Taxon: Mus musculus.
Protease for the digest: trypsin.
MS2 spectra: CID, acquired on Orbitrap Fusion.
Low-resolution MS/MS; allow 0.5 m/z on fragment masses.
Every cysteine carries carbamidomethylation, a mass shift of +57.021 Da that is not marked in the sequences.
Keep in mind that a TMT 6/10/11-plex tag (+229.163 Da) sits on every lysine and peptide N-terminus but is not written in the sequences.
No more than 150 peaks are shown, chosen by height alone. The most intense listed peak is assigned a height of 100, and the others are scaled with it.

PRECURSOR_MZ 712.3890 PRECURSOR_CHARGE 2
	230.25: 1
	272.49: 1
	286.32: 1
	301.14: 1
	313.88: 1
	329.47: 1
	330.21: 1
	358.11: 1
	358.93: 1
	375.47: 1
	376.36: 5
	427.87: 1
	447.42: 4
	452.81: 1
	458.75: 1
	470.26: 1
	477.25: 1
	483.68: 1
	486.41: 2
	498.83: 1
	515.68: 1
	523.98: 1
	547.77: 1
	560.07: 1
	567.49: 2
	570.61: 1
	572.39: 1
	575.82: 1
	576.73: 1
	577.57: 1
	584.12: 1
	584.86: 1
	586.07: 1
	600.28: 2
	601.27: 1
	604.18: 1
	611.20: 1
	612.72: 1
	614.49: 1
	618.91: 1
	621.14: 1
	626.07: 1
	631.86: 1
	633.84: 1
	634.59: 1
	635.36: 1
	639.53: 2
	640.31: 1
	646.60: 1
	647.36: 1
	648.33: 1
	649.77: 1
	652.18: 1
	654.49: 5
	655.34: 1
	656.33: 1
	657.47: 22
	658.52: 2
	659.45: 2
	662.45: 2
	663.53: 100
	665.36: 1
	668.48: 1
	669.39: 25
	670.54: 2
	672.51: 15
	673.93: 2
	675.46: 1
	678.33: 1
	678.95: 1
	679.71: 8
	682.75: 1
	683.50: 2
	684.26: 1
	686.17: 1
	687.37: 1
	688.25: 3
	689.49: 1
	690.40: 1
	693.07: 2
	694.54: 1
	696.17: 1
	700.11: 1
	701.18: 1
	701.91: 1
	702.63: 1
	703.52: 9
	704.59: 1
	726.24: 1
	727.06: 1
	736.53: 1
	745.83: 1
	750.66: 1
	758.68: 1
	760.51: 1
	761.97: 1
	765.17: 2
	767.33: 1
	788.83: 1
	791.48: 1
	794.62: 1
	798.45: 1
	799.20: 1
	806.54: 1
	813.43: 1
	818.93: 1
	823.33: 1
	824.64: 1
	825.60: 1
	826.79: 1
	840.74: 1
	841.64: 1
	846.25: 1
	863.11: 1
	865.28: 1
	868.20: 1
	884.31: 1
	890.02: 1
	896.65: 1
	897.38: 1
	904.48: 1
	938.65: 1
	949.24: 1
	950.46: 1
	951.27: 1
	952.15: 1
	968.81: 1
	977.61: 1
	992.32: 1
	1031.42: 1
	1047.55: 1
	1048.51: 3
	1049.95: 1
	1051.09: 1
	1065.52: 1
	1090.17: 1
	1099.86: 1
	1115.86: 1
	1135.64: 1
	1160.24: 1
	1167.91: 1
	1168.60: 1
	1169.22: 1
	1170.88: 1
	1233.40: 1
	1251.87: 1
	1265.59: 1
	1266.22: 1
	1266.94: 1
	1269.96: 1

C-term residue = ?
K, lysine.

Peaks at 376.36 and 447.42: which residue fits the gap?
Gap of 71.06 observed, consistent with residue mass 71.04 for alanine (A).

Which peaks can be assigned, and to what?
376.36 is y1 +K, 447.42 is y2 +A, 657.47 is y4 +PL, 486.41 is b2 +QQ, 600.28 is b3 +N, 639.53 is y4-H2O, 669.39 is b4-H3PO4, 663.53 is parent-H3PO4++, 703.52 is parent-H2O++, 601.27 is b3 isotope, 658.52 is y4 isotope, 670.54 is b4-H3PO4 isotope

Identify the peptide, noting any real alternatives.
* QQNS[Phospho]PLAK: 99%

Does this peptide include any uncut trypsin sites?
Zero missed sites.

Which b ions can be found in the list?
b2 and b3.

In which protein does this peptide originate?
Misshapen-like kinase 1 (Mink1, Q9JM52), residues 534 to 541.